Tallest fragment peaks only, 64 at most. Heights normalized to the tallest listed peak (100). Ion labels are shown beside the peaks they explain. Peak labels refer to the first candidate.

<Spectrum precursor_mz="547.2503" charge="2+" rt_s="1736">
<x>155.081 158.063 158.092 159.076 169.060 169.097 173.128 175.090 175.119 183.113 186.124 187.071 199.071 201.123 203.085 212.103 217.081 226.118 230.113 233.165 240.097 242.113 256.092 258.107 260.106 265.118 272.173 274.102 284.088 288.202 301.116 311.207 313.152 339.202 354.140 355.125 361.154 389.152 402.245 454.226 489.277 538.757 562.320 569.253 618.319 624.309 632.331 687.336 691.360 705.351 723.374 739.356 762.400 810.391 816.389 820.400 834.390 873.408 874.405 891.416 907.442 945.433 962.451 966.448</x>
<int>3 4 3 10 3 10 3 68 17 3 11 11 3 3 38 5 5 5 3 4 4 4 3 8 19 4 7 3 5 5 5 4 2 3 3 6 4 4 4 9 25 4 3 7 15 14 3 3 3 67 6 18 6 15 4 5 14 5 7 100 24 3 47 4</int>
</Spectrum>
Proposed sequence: no peptide assigned
Measured neutral mass: 1092.486 Da

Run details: The proteins were cleaved with trypsin. The data come from Q Exactive.